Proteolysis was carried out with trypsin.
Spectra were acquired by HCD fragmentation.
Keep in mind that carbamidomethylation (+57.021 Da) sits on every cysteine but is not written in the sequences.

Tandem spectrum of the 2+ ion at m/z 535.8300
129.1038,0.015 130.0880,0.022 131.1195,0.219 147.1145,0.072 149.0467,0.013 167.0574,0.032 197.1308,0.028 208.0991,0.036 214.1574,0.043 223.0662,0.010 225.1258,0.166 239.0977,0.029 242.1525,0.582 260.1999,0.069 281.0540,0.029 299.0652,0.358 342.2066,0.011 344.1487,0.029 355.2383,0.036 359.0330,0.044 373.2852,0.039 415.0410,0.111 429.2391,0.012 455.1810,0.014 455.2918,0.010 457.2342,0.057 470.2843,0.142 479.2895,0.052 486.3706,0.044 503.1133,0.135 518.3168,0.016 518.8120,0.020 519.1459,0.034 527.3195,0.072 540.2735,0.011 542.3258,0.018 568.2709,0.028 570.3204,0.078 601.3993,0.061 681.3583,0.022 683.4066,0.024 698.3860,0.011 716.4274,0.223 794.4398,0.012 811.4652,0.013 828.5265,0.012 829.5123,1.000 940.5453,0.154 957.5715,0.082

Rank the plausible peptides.
LQLN(+0.98)DLLIK, 0.99

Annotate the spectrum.
829.5123 y7, 242.1525 b2, 716.4274 y6, 225.1258 b2-17, 940.5453 y8-17, 470.2843 y8-18^2+, 957.5715 y8, 527.3195 precursor-17^2+, 147.1145 y1, 260.1999 y2, 601.3993 y5, 457.2342 int LN(+0.98)DL, 479.2895 y8^2+, 486.3706 y4, 214.1574 a2, 373.2852 y3, 355.2383 b3, 344.1487 int LN(+0.98)D, 568.2709 b5-17, 130.0880 y1-17, 681.3583 b6-17, 129.1038 y1-18, 811.4652 b7, 794.4398 b7-17, 698.3860 b6, 342.2066 int DLL, 455.2918 int DLLI